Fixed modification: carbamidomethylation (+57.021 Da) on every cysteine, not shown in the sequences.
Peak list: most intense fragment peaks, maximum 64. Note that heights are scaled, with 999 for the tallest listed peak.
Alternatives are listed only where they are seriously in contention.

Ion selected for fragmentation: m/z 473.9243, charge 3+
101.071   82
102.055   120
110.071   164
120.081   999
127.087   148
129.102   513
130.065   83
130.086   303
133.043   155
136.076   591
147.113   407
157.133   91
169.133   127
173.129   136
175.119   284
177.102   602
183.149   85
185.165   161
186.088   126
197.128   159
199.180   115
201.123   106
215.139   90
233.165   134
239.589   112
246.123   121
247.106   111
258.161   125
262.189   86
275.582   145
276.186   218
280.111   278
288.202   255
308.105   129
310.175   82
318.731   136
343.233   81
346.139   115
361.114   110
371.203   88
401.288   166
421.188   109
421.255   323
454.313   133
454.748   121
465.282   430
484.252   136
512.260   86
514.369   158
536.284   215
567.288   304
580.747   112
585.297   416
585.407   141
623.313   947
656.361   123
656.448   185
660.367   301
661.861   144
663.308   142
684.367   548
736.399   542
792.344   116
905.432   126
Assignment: RTPETVISDVFR
Certainty: firm
Formula: C62H102N18O20; Precursor error: -0.5 ppm; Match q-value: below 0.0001; Protein match: Uncharacterized protein (A0A7M7Q3P4); Observed mass: 1418.751 Da
Ions assigned:
immonium E	102.06
immonium F	120.08
y1	175.12
y3	421.26
b4	484.25
y4	536.28
b5-H2O	567.29
b5	585.30
y5	623.31
b6	684.37
y6	736.40
Likely also present: QYAALLLR (2+), giving y2 288.20, y3 401.29, y4 514.37, y5 585.41, y6 656.45, b6 660.37

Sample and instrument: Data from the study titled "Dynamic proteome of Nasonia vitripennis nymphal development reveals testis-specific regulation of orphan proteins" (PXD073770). Sample: Nasonia vitripennis. The enzyme used for digestion was trypsin. Spectrometer: Q Exactive HF.